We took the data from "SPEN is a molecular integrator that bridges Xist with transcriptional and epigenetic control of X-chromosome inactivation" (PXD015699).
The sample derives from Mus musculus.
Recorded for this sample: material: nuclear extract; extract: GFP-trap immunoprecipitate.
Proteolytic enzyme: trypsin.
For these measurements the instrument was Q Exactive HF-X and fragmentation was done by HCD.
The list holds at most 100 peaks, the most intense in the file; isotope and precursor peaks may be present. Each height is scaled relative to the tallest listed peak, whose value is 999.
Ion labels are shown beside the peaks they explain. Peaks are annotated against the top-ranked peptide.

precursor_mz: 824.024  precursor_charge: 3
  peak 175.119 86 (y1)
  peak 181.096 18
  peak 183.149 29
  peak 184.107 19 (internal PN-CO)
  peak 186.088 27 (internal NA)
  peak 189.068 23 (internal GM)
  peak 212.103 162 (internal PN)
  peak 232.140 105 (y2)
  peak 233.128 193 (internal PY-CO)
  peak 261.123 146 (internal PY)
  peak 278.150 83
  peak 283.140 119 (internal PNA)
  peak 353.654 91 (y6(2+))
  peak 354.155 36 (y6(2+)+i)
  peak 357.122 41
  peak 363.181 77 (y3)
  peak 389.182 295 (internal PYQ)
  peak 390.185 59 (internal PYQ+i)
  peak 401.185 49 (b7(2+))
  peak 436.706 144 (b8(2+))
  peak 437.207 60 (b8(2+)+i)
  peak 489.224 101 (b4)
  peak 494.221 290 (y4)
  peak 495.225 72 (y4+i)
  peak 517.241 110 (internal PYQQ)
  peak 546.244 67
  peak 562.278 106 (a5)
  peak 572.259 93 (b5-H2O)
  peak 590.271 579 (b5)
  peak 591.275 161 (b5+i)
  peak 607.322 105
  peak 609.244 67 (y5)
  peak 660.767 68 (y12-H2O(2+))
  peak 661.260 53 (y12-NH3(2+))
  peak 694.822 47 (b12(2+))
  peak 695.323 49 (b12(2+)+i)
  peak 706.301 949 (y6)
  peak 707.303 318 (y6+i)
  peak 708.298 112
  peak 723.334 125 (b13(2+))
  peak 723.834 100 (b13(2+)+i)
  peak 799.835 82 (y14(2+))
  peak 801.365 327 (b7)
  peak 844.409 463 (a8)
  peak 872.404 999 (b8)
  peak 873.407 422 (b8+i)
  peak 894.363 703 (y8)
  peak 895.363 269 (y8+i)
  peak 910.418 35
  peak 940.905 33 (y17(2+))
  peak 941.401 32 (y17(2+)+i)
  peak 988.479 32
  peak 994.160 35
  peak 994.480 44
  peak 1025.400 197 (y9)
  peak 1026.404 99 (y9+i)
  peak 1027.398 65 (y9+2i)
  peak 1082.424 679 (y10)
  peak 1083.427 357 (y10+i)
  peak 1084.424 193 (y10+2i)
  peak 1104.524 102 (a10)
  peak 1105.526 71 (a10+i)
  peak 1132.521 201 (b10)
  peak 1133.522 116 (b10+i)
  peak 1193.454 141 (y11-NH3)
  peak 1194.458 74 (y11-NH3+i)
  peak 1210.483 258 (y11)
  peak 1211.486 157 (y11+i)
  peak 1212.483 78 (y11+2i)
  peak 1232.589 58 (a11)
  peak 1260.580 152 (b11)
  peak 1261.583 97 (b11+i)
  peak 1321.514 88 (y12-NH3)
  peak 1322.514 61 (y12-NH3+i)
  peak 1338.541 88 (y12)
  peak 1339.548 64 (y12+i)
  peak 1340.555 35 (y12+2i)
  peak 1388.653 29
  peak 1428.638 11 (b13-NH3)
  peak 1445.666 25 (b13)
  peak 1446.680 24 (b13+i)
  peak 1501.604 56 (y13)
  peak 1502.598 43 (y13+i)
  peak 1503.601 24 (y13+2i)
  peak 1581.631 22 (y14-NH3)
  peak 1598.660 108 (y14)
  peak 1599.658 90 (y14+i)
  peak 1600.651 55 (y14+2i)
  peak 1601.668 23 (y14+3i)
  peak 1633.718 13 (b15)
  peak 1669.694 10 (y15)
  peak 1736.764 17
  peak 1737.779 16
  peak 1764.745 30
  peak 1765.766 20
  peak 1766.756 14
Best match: RNSMTPNAPYQQGMGMPDMMGR
Certainty: 99%
Formula: C99H160N32O32S5
Calculated monoisotopic mass: 2469.0480 Da
Share of listed intensity explained: 94%
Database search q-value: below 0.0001
Taxon: Mus musculus
Order taken from the database: R1-M4, P6-N7